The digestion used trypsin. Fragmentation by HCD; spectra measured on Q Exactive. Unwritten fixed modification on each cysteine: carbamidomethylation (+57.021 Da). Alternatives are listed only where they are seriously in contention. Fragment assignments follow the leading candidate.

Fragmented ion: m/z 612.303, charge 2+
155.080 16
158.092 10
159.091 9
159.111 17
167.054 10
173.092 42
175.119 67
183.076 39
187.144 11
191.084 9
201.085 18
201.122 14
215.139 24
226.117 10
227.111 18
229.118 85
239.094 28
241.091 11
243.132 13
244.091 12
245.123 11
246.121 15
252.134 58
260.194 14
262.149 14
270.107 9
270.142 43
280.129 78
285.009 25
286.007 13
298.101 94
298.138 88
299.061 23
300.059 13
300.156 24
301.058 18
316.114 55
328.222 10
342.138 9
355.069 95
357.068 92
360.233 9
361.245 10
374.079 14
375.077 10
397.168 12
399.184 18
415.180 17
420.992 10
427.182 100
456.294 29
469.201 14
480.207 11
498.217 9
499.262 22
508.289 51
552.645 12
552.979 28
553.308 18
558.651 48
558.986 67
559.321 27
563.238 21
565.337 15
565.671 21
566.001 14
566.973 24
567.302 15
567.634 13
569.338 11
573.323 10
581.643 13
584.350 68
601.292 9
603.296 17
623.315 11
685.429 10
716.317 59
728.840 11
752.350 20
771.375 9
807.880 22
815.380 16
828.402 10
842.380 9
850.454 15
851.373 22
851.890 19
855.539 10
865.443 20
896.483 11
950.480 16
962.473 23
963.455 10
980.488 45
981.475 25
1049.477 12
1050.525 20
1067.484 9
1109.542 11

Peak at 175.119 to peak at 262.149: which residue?
The spacing comes out at 87.030. That corresponds to serine (S), residue mass 87.032.

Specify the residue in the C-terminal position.
It is arginine (R).

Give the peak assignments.
| m/z | ion |
|---|---|
| 175.119 | y1 |
| 262.149 | y2 |
| 508.289 | y4 |
| 623.315 | y5 |
| 752.350 | y6 |
| 865.443 | y7 |
| 601.292 | b5 |
| 716.317 | b6 |
| 815.380 | b7 |
| 962.473 | b8 |
| 1049.477 | b9 |
| 158.092 | y1-NH3 |
| 245.123 | y2-NH3 |
| 963.455 | y8-NH3 |
| 227.111 | b2-NH3 |
| 342.138 | b3-NH3 |
| 603.296 | p-H2O²⁺ |

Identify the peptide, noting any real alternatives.
SRDLEDVFSR, high, 99%

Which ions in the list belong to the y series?
y1, y2, y4, y5, y6 and y7.

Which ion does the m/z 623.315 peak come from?
Assignment for m/z 623.315: y5, i.e. the last 5 residues (DVFSR), charge 1+.

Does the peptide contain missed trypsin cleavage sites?
1 left uncut: after R2.

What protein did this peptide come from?
Serine/arginine-rich splicing factor RS2Z33-like (LOC104226220, A0A1U7WP89, Nicotiana sylvestris), residues 24 to 33; number of other genes with the same peptide: 1.